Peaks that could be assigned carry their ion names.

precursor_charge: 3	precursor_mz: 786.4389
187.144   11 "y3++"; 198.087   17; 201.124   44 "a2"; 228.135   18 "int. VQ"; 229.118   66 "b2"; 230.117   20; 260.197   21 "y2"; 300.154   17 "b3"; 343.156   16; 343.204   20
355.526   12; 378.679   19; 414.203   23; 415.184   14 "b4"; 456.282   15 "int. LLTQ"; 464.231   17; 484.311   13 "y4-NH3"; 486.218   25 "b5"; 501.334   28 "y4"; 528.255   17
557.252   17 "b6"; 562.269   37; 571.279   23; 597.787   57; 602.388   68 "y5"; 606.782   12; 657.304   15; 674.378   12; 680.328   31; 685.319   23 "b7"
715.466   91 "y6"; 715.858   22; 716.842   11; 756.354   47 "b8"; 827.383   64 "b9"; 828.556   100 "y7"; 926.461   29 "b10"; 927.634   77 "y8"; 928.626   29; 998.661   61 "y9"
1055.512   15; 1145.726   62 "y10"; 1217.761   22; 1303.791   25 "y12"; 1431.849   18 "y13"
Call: VEADAAQAAVQSAFAVLLTQLIK
Assignment confidence: 99%
Molecular formula: C106H177N27O33
Calculated mass: 2356.3002 Da
Error: -2.3 ppm
Order not fixed by the main ion series: V1-E2, S12-A13, I22-K23

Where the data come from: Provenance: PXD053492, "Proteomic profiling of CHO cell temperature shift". Sample from Cricetulus griseus. Sample details: strain: CHO-K1 (monoclonal antibody producing); material: cells; medium: SFM-II; treatment: 37 °C (no shift). For digestion, trypsin was used. Fragmentation by HCD; spectra measured on Orbitrap Eclipse.